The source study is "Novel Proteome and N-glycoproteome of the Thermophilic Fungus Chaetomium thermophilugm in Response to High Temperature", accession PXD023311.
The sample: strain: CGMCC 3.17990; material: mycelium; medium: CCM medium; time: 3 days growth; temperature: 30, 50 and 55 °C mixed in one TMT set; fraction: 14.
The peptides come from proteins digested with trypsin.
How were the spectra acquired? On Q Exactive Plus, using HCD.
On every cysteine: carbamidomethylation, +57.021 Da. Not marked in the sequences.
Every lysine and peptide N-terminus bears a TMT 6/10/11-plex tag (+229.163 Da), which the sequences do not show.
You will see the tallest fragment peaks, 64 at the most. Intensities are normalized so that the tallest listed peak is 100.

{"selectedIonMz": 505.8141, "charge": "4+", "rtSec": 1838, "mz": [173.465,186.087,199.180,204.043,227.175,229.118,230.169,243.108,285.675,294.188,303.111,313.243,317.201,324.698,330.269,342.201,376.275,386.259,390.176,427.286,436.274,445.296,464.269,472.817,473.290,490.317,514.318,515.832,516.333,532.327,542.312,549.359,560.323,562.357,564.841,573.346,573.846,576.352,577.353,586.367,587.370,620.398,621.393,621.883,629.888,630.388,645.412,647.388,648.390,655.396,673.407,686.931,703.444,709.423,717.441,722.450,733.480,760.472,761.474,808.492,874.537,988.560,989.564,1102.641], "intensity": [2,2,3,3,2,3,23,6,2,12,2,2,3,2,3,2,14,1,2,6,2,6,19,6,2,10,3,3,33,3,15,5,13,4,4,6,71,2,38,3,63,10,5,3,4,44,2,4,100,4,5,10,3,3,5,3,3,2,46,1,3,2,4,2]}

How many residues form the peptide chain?
The peptide has 12 residues.

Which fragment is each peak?
199.18  internal LL-CO
227.18  internal LL
229.12  internal LD
230.17  tag ion
285.68  y3-NH3++
294.19  y3++
317.20  b1+
342.20  internal LLD
376.28  y1+
427.29  internal SK-H2O
436.27  a2+
445.30  internal SK
464.27  b2+
472.82  y4++
473.29  y2-NH3+
490.32  y2+
516.33  y5++
542.31  internal DSK-H2O
549.36  a3+
560.32  internal DSK
564.84  y6-H2O++
573.85  y6++
577.35  b3+
587.37  y3+
620.40  a4+
630.39  y7++
648.39  b4+
673.41  internal LDSK
686.93  y8++
717.44  b9++
722.45  y9++
733.48  a5+
761.47  b5+

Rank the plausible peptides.
SFLALLDSKPNK
Match confidence: 0.99
Could also be: nothing close

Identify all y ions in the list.
y1, y2, y3, y4, y5, y6, y7, y8 and y9.